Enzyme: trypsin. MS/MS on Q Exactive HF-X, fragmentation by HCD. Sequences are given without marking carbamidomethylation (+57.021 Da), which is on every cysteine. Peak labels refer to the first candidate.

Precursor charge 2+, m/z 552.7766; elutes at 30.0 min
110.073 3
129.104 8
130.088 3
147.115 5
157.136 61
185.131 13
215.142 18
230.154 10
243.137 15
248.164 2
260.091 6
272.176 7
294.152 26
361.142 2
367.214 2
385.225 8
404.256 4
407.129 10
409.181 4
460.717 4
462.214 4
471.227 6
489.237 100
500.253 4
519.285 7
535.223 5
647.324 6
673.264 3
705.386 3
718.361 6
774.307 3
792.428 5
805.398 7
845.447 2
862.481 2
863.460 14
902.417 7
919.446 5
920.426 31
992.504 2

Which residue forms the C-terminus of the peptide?
K, that is, lysine.

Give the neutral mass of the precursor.
Neutral mass = 2 × (m/z − 1.00728) = 1103.539 Da.

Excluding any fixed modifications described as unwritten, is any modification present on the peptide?
Yes, as follows: deamidation on N3.

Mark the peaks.
157.136 a2
920.426 y8
185.131 b2
230.154 y2-H2O
129.104 y1-H2O
385.225 y3
902.417 y8-H2O
805.398 y7
718.361 y6
647.324 y5
147.115 y1
460.717 y8 2+
500.253 y4
110.073 H immonium
130.088 y1-NH3
248.164 y2
367.214 y3-H2O

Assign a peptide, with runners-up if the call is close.
AIN[Deamidated]SAFDHTK
Reliability: 99%
Alternative assignments: none

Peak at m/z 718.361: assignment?
m/z: 718.361 | Ion: y6 | Description: the last 6 residues (AFDHTK), charge 1+

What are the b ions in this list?
b2.

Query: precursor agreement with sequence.
Referenced to the computed m/z of 552.7696, the error is +12.6 ppm.